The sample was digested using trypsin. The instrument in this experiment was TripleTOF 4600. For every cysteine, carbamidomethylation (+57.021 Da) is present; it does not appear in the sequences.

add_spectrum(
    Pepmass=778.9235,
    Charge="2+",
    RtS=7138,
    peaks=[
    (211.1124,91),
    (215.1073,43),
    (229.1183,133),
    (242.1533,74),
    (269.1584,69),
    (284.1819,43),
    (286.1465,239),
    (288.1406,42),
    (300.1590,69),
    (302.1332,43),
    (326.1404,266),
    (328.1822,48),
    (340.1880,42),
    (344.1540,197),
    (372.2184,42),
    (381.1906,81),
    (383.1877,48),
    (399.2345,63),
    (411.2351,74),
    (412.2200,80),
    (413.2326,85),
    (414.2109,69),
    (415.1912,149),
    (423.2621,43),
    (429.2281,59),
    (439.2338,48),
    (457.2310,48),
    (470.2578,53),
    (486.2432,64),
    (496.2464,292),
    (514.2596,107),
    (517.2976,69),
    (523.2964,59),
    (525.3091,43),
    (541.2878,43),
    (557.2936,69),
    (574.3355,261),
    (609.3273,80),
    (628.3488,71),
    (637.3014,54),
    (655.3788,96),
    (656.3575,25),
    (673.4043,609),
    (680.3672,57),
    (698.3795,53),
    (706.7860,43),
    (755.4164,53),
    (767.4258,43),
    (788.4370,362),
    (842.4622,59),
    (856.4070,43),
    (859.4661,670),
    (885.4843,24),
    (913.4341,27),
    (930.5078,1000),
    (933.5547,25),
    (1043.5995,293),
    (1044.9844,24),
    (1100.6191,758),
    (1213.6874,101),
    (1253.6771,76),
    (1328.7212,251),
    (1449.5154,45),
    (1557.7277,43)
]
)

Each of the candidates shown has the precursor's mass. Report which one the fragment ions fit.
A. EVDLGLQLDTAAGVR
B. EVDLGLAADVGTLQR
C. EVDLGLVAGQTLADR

Option: B; peptide: EVDLGLAADVGTLQR. In terms of matched b and y ions, the counts are 9 for A, 13 for B and 8 for C.

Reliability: 0.99
What each peak is: [(211.1124, "b2-18"), (229.1183, "b2"), (242.1533, "int(LQ)"), (286.1465, "y2-17"), (326.1404, "b3-18"), (344.1540, "b3"), (399.2345, "y3-17"), (457.2310, "b4"), (496.2464, "b5-18"), (514.2596, "b5"), (557.2936, "y5-17"), (574.3355, "y5"), (609.3273, "b6-18"), (655.3788, "y6-18"), (656.3575, "y13-17(2+)"), (673.4043, "y6"), (680.3672, "b7-18"), (698.3795, "b7"), (788.4370, "y7"), (859.4661, "y8"), (930.5078, "y9"), (1043.5995, "y10"), (1100.6191, "y11"), (1213.6874, "y12"), (1328.7212, "y13")]